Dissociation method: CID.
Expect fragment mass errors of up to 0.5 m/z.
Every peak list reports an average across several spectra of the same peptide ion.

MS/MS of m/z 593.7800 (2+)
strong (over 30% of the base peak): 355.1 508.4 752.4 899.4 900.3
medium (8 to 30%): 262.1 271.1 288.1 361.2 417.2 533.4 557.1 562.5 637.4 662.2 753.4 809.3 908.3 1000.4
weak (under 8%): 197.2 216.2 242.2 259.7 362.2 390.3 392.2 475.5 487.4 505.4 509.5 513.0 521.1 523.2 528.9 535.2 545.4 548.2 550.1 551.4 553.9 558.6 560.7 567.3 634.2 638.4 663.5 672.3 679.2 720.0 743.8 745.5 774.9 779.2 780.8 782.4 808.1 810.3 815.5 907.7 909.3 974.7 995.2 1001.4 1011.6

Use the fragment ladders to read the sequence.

Neutral mass 1185.545 Da (precursor m/z 593.7800, 2+).

y ions read from the C-terminal end; the starting point is water plus a proton (19.018):
y2 262.1: +243.1 = a gap consistent with D + K/Q, or E + N, or G + W, or R + S
y3 361.2: +99.1 = V
y4 508.4: +147.2 = F
y5 637.4: +129.0 = E
y6 752.4: +115.0 = D
y7 899.4: +147.0 = F
y8 1000.4: +101.0 = T
From the last y ion up to MH+: 186.2 = W

b series read N-terminus first; origin at a proton (1.007):
b2 288.1: +287.1 = a gap consistent with M + R, or T + W
b4 550.1: +262.0 = a gap consistent with D + F, or D + M(+15.99), or M + M, or V + Y
b5 679.2: +129.1 = E

The steps fix WTFDEFV[gap 243.1], where a mass stands for residues that they leave open.

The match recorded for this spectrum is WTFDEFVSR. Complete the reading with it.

243.1 Da is SR, whose residues add up to 243.133.
Calculated mass 1185.545 Da; observed 1185.545 Da.

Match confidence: 0.99
Interpreted peaks:
- 262.1: y2
- 271.1: b2-NH3
- 288.1: b2
- 361.2: y3
- 362.2: y3 isotope
- 417.2: b3-H2O
- 508.4: y4
- 509.5: y4 isotope
- 550.1: b4
- 637.4: y5
- 638.4: y5 isotope
- 679.2: b5
- 752.4: y6
- 753.4: y6 isotope
- 899.4: y7
- 900.3: y7 isotope
- 1000.4: y8
- 1001.4: y8 isotope